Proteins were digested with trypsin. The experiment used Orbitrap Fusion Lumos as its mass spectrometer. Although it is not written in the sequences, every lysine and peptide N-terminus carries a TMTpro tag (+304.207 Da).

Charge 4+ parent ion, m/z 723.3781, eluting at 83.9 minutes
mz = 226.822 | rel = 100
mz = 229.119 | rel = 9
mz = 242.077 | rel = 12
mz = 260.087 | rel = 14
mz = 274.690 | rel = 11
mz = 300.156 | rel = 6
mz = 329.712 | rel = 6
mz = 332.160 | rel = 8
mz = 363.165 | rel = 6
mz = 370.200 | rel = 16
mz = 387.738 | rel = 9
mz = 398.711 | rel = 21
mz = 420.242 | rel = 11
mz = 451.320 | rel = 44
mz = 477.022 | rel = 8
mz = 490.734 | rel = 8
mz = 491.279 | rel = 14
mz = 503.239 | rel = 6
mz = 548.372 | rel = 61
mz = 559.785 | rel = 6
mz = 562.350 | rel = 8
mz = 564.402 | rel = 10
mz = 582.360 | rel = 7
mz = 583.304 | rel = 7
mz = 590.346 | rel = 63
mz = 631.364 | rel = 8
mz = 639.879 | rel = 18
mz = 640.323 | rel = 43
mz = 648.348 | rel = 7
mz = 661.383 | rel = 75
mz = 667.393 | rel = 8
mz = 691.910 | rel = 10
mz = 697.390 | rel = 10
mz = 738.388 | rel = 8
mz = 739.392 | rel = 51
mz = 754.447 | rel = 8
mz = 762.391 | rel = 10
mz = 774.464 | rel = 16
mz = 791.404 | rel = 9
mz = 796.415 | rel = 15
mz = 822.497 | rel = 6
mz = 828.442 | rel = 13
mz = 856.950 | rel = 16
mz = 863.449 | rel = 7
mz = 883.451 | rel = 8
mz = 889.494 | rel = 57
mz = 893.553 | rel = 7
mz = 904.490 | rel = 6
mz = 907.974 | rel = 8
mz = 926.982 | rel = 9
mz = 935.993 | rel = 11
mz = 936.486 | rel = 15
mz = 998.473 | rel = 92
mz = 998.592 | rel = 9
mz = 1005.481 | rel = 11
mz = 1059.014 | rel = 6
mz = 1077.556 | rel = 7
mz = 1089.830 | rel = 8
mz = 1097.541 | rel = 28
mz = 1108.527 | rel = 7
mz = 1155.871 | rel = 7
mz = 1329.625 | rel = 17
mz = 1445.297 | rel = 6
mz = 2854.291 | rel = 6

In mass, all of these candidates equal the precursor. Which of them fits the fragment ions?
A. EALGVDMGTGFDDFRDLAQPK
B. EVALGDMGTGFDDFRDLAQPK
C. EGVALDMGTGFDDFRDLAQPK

Option C.

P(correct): 0.99
Labelled peaks:
mz,ion
661.383,b4
590.346,b3
548.372,y2
889.494,b6
451.320,y1
639.879,y8^2+
774.464,b5
856.950,y12^2+
491.279,b2
828.442,y11^2+
274.690,y2^2+
697.390,y9^2+
926.982,y14-H2O^2+
631.364,y8-NH3^2+
562.350,a3
1077.556,b8
363.165,GTGF internal
1059.014,y16^2+
300.156,ALD internal